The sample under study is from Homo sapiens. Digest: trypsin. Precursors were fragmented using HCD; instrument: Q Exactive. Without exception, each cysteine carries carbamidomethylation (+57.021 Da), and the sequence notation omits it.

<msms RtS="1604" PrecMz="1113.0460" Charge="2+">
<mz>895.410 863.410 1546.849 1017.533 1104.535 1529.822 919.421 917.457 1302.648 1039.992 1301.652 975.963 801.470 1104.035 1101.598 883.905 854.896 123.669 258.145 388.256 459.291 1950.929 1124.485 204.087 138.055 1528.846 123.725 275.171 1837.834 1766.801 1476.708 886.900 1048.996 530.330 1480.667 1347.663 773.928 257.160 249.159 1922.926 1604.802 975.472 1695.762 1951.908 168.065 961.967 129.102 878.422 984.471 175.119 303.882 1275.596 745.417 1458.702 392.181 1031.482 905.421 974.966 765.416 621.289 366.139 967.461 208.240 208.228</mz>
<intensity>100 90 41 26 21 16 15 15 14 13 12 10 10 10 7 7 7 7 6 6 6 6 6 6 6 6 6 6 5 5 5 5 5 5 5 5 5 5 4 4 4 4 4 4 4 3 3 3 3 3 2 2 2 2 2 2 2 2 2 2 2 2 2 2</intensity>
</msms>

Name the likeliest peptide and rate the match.
IYDTQKEMDREASQAALQK
Reliability: 0.99

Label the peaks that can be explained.
m/z 129.102: y1-H2O+
m/z 249.159: a2+
m/z 257.160: y2-H2O+
m/z 258.145: y2-NH3+
m/z 275.171: y2+
m/z 388.256: y3+
m/z 392.181: b3+
m/z 459.291: y4+
m/z 530.330: y5+
m/z 621.289: b5+
m/z 745.417: y7+
m/z 878.422: b7+
m/z 883.905: b15++
m/z 917.457: y16++
m/z 919.421: b16++
m/z 974.966: y17++
m/z 975.472: y17++ isotope
m/z 975.963: b17++
m/z 1031.482: b18-NH3++
m/z 1039.992: b18++
m/z 1101.598: y10+
m/z 1104.035: precursor-H2O++
m/z 1104.535: precursor-NH3++
m/z 1124.485: b9+
m/z 1347.663: y12+
m/z 1458.702: y13-H2O+
m/z 1476.708: y13+
m/z 1480.667: b12+
m/z 1604.802: y14+
m/z 1695.762: b14+
m/z 1766.801: b15+
m/z 1837.834: b16+
m/z 1922.926: a17+
m/z 1950.929: b17+

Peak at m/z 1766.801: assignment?
It is b15+ at m/z 1766.801: the first 15 residues (IYDTQKEMDREASQA), charge 1+.

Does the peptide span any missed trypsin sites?
Number missed: 2, directly after K6 and R10.